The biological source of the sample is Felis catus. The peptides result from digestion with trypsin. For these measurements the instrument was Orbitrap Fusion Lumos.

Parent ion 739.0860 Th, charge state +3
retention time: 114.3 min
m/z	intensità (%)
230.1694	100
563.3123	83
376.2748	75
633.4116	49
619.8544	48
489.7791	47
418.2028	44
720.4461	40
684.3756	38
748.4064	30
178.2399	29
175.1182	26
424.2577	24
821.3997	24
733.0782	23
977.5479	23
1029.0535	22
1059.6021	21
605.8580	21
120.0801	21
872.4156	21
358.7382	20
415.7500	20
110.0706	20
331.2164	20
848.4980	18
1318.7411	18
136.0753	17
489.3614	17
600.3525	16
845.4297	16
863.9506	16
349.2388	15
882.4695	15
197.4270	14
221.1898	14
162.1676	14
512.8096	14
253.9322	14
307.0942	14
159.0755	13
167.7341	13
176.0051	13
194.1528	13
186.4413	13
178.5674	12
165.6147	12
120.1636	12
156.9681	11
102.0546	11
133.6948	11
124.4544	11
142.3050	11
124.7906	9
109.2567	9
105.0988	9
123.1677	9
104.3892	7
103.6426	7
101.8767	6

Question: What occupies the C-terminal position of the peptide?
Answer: That is lysine (K).

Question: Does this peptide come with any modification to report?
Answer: Yep: a TMT 6/10/11-plex tag on the N-terminus, a TMT 6/10/11-plex tag on K1 and a TMT 6/10/11-plex tag on K13.

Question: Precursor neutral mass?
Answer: 2214.236 Da, found by subtracting 1.00728 from the m/z and multiplying the difference by 3.

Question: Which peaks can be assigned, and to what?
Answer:
- y1 +K[TMT6plex], 376.2748
- y2 +L, 489.3614
- y4 +GS, 633.4116
- y5 +S, 720.4461
- y6 +Q, 848.4980
- y7 +E, 977.5479
- b2^2+ +[TMT6plex]-K[TMT6plex]E, 358.7382
- b3^2+ +M, 424.2577
- b4^2+ +M, 489.7791
- b5^2+ +F, 563.3123
- b6^2+ +L, 619.8544
- b7^2+ +E, 684.3756
- b8^2+ +Q, 748.4064
- b11^2+ +SGS, 863.9506
- b3-NH3^2+, 415.7500
- parent-H2O^3+, 733.0782
- immonium E, 102.0546
- immonium F, 120.0801
- intact tag, 230.1694

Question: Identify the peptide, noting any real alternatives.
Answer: [TMT6plex]-K[TMT6plex]EMMFLEQSGSLK[TMT6plex]
Reliability: 0.99
Other possibilities: -

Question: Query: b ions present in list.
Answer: b2, b3, b4, b5, b6, b7, b8 and b11.